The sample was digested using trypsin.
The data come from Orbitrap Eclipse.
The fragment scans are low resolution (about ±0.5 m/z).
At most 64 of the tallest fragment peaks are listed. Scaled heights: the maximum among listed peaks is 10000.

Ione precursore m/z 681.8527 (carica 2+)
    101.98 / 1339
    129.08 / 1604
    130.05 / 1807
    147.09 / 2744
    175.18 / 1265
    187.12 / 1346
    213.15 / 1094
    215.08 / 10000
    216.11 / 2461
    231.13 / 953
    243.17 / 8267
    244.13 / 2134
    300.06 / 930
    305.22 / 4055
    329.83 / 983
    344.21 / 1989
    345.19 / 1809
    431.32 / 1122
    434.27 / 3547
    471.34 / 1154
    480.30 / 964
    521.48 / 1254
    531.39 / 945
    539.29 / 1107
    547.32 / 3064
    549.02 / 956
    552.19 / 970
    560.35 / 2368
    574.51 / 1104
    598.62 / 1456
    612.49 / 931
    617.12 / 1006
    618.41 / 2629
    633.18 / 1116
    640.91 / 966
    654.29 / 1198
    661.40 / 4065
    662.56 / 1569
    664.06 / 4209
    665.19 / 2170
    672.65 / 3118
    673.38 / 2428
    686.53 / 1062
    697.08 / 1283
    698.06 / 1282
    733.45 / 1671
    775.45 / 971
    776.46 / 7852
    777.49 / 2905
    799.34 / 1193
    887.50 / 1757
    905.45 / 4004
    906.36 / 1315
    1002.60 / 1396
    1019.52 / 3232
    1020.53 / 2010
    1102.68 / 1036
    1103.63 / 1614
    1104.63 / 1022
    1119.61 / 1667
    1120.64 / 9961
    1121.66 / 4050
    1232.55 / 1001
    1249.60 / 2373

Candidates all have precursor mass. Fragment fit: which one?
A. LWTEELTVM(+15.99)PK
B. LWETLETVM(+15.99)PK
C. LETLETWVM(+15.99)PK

Result: C, LETLETWVM(+15.99)PK.

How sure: confident
Marked peaks:
* 129.08 = y1-H2O+
* 130.05 = y1-NH3+
* 147.09 = y1+
* 215.08 = a2+
* 243.17 = b2+
* 244.13 = y2+
* 344.21 = b3+
* 672.65 = prec-H2O++
* 1019.52 = y8+
* 1020.53 = y8+ isotope
* 1119.61 = b9+
* 1120.64 = y9+
* 1121.66 = y9+ isotope
* 1249.60 = y10+